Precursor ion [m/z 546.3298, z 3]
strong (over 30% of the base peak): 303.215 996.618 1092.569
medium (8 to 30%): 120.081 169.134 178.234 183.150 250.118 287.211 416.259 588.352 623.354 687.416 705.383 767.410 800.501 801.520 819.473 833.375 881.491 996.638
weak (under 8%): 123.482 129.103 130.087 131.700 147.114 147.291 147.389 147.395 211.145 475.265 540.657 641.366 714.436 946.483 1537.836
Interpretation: QQLTGIPVLVLGN(deam)KR
Assignment confidence: good, 90%
Could also be: nothing close
Mods: deamidation on N13
Molecular formula: C73H129N21O21
Calculated mass: 1635.9672 Da
Backbone bonds with an ion: 6 of 14
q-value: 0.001
Neutral mass: 1635.968 Da
Residues whose order the peaks leave open: Q1-I6, P7-V8, G12-N13, K14-R15
Interpreted peaks:
- 303.215: y2+
- 475.265: y4+
- 588.352: y5+
- 687.416: y6+
- 800.501: y7+
- 996.618: y9+
- 641.366: b6+
- 623.354: b6-H2O+
- 819.473: b8-H2O+
- 540.657: prec-NH3+++

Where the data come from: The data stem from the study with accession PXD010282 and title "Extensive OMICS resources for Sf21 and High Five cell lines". Species in the dataset: Spodoptera frugiperda and Trichoplusia ni. Sample details: strain: High Five; material: cells; extract: tryptic peptides, high pH reversed-phase prefractionated; method: MaxQuant Andromeda peak list, HCD FTMS. Proteins were cut into peptides with trypsin. The software merged each recognised isotope cluster into one peak at charge 1.